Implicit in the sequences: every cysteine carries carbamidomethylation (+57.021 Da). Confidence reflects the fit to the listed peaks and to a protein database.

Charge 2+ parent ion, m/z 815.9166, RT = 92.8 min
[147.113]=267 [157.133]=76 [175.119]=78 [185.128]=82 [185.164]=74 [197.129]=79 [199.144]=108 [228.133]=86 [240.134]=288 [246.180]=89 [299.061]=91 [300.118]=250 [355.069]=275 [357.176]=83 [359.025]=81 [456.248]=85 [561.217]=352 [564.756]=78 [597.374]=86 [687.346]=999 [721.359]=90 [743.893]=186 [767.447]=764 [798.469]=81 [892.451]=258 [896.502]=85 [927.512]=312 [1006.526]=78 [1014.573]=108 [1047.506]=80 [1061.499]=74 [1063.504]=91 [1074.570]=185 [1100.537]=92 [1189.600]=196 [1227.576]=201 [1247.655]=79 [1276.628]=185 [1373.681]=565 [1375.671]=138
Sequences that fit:
1) (+43.01)-TLPSDFCGLTHLVK (prob. 99%)
Formula: C72H115N19O22S
Precursor mass error: +0.1 ppm
Cleavages seen: 9 of 13
Protein match: Leucine-rich repeat-containing protein 59 (LRRC59, Q96AG4)
Location: 53-66
Species: Homo sapiens
Measured neutral mass: 1629.819 Da
Stretches of unproven order: C7-L9, T10-L12
Peak identities:
y1: 147.11
b2-H2O: 240.13
y2: 246.18
int PSD: 300.12
y5: 597.37
y12(2+): 687.35
y13(2+): 743.89
y8: 927.51
y9: 1074.57
y10: 1189.60
y11: 1276.63
y12: 1373.68

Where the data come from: The sample under study is from Homo sapiens. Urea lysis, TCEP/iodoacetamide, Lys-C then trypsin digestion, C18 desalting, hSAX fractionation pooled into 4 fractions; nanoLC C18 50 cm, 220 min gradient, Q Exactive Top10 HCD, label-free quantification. Experimental condition: strain: NB4; material: cells; medium: RPMI-1640; method: label-free nanoLC-MS/MS, Q Exactive, Top10 HCD. The method of fragmentation was HCD.